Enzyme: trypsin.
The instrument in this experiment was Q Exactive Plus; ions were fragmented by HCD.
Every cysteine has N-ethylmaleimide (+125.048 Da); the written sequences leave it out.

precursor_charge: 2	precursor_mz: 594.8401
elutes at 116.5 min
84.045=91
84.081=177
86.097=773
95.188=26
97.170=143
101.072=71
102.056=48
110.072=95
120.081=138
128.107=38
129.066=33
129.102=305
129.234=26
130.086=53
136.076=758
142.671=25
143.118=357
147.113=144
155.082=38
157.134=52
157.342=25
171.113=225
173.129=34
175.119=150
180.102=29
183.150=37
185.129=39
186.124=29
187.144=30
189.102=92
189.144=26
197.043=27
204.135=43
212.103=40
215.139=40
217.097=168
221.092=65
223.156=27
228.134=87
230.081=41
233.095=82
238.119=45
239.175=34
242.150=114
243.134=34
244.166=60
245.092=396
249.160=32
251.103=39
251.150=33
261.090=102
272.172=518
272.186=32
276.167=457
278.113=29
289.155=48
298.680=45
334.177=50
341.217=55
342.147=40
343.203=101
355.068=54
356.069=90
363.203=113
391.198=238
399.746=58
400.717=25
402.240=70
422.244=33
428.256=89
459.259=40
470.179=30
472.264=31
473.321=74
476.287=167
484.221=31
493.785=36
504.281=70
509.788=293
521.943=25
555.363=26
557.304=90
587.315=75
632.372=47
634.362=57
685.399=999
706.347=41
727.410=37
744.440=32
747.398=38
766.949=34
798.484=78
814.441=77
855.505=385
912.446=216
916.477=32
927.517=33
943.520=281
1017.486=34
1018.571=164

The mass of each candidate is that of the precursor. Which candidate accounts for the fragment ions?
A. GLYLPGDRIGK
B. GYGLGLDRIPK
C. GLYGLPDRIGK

C, namely GLYGLPDRIGK. Count of matched b and y ions: 9 for A, 7 for B and 15 for C.

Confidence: 0.99
Interpreted peaks: 147.113 -> y1; 204.135 -> y2; 473.321 -> y4; 685.399 -> y6; 343.203 -> y6(2+); 798.484 -> y7; 399.746 -> y7(2+); 855.505 -> y8; 428.256 -> y8(2+); 1018.571 -> y9; 509.788 -> y9(2+); 171.113 -> b2; 334.177 -> b3; 391.198 -> b4; 504.281 -> b5; 129.102 -> y1-H2O; 130.086 -> y1-NH3; 186.124 -> y2-H2O; 143.118 -> a2; 363.203 -> a4; 476.287 -> a5; 221.092 -> YG internal; 84.081 -> imm K-NH3; 86.097 -> imm L/I; 136.076 -> imm Y